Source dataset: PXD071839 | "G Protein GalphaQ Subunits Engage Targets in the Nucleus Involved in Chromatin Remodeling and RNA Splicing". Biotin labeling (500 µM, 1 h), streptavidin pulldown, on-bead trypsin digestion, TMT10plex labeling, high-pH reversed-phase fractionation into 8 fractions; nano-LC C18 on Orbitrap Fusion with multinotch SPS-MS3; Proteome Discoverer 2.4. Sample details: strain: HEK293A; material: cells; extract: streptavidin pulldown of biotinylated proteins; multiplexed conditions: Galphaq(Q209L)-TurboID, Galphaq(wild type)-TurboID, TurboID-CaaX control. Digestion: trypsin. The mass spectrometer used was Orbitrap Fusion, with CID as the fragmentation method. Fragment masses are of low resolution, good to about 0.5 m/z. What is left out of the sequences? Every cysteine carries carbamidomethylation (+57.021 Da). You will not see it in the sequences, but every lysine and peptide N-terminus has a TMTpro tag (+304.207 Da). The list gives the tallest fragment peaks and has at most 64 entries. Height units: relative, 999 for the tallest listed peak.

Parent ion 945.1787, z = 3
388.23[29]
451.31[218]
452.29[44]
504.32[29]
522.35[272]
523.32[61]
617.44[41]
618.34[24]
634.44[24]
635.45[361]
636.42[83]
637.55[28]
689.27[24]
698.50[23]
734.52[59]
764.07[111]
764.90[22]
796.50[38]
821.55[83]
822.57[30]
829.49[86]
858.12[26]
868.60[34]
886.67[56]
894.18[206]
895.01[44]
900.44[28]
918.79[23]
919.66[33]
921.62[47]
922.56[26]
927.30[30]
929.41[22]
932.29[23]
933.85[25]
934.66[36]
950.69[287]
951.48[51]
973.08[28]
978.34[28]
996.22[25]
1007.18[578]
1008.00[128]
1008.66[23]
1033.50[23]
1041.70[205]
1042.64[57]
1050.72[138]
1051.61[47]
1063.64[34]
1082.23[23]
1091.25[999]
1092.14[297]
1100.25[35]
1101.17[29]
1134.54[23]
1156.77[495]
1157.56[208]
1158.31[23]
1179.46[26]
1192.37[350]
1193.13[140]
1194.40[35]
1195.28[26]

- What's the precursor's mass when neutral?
  The expression (m/z − 1.00728) × 3 evaluates to 2832.514 Da.

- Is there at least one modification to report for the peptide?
  The answer is no.

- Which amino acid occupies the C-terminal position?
  Residue: lysine (K).

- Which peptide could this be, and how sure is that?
  EIASTLMESEMMEILSVLAK, probability 99%

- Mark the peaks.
  - y1, 451.31
- y1 isotope, 452.29
- y2-H2O, 504.32
- y2, 522.35
- y2 isotope, 523.32
- y3-H2O, 617.44
- y3, 635.45
- y3 isotope, 636.42
- b10++, 698.50
- y4, 734.52
- b11++, 764.07
- y5, 821.55
- y5 isotope, 822.57
- b12++, 829.49
- b13++, 894.18
- b6, 919.66
- y6, 934.66
- b14++, 950.69
- b15++, 1007.18
- b16-H2O++, 1041.70
- b16++ or b7, 1050.72
- b17-H2O++, 1091.25
- b18++, 1156.77
- b19++, 1192.37

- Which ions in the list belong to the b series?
  b6, b10, b11, b12, b13, b14, b15, b18 and b19.

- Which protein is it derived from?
  Protein unc-45 homolog A (UNC45A, Q9H3U1), residues 895 to 914.